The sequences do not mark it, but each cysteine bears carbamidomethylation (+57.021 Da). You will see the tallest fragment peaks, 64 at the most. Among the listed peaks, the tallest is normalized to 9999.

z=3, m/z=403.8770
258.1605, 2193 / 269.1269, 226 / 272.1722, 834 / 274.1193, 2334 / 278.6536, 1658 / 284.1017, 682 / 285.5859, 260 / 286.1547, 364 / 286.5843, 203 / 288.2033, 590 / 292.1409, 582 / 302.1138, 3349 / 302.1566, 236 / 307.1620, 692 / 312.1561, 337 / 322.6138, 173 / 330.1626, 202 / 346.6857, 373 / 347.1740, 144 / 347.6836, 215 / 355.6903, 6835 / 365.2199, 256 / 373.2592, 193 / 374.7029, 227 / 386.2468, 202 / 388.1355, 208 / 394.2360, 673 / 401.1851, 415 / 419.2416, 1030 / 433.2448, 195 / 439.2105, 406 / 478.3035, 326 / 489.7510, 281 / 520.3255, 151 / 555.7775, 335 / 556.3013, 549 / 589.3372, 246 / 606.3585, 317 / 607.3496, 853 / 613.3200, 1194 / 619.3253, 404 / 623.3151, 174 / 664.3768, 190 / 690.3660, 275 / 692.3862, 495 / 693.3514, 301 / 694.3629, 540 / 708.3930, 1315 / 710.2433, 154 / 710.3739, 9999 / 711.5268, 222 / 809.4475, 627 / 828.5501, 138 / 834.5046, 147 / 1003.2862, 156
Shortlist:
1) VDWVPGHFPR (confidence 0.99)
Elemental formula: C58H80N16O13; Theoretical neutral mass: 1208.6091 Da; Mass error: +0.1 ppm; Matched intensity: 75%; Protein match: 1,4-alpha-glucan branching enzyme GlgB (glgB, Q1D654); Position in protein: 343-352; Observed mass: 1208.609 Da; Specificity: one end was not made by the enzyme; Stretches of unproven order: D2-W3, P9-R10
Fragment ions: 272.1722 -> y2, 419.2416 -> y3, 556.3013 -> y4, 278.6536 -> y4²⁺, 613.3200 -> y5, 307.1620 -> y5²⁺, 710.3739 -> y6, 355.6903 -> y6²⁺, 809.4475 -> y7, 555.7775 -> y9²⁺, 401.1851 -> b3, 693.3514 -> y6-NH3, 347.1740 -> y6-NH3²⁺, 489.7510 -> y8-NH3²⁺, 258.1605 -> int(WV-CO), 274.1193 -> int(DW-CO), 286.1547 -> int(WV), 292.1409 -> int(PGH), 302.1138 -> int(DW), 439.2105 -> int(PGHF)

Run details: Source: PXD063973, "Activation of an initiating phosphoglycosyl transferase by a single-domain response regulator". The biological material was derived from Myxococcus xanthus DK 1622. Sample conditions: strain: DK1622 background; material: cells. Proteins were cut into peptides with trypsin. Setup: Orbitrap Exploris 480, HCD.